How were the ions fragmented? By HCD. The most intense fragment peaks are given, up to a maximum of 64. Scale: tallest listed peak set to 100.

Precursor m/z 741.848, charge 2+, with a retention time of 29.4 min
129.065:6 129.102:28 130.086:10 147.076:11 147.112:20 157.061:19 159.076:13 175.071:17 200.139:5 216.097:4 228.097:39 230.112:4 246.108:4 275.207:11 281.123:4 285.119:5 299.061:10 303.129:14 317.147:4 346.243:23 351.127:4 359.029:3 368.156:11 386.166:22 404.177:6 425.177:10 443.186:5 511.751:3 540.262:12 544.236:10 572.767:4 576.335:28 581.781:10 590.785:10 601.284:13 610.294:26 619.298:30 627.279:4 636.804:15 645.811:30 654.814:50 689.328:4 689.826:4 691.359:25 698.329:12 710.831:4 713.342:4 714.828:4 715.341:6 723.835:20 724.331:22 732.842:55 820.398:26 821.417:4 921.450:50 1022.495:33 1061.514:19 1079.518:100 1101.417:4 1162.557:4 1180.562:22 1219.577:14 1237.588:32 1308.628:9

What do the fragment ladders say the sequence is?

Given a precursor m/z of 741.848 and a charge of 2+, the neutral mass equals 1481.681 Da.

y series from the C-terminal end, starting value H2O + H+ (19.018):
y1 147.112: +128.094 = K
y2 275.207: +128.095 = K
y3 346.243: +71.036 = A
y5 576.335: +230.092 = maybe E + T, or M + V; order not shown
y6 691.359: +115.024 = D
y7 820.398: +129.039 = E
y8 921.450: +101.052 = T
y9 1022.495: +101.045 = T
y10 1079.518: +57.023 = G
y11 1180.562: +101.044 = T
y12 1237.588: +57.026 = G
y13 1308.628: +71.040 = A
Gap between the last y ion and the whole peptide (MH+): 174.06 = tentatively S + S

Series: b; read from: N-terminus; start: a proton (1.007):
b2 175.071: +174.064 = tentatively S + S
b3 246.108: +71.037 = A
b4 303.129: +57.021 = G
b5 404.177: +101.048 = T

Combined: <gap 174.064>AGTGTTED<gap 230.092>AKK. These steps give only the mass of each gap.

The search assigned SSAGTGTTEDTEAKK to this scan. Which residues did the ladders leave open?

SS weighs 174.064, for the gap of 174.064.
TE weighs 230.090, for the gap of 230.092.
Peptide mass: 1481.685 Da (calculated).

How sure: confident
Fragment matches: y10 at 1079.518 | parent-H2O²⁺ at 732.842 | y13²⁺ at 654.814 | y8 at 921.450 | b3-H2O at 228.097 | y9 at 1022.495 | y12 at 1237.588 | y12²⁺ at 619.298 | y13-H2O²⁺ at 645.811 | y5 at 576.335 | y1-H2O at 129.102 | y7 at 820.398 | y12-H2O²⁺ at 610.294 | y6 at 691.359 | y3 at 346.243 | y11 at 1180.562 | b5-H2O at 386.166 | y1 at 147.112 | y10-H2O at 1061.514 | b2-H2O at 157.061 | b2 at 175.071 | b4 at 303.129 | y12-H2O at 1219.577 | SA internal at 159.076 | y14²⁺ at 698.329 | y10²⁺ at 540.262 | y2 at 275.207 | a2 at 147.076 | y11²⁺ at 590.785 | b7-H2O at 544.236 | y1-NH3 at 130.086 | y11-H2O²⁺ at 581.781 | y13 at 1308.628 | AG internal at 129.065 | b5 at 404.177 | b6-H2O at 443.186 | AK internal at 200.139 | b4-H2O at 285.119 | y14-H2O²⁺ isotope at 689.826 | SAG internal at 216.097 | y11-H2O at 1162.557 | SAGT internal at 317.147 | b3 at 246.108 | y14-H2O²⁺ at 689.328 | AGT internal at 230.112 | y9²⁺ at 511.751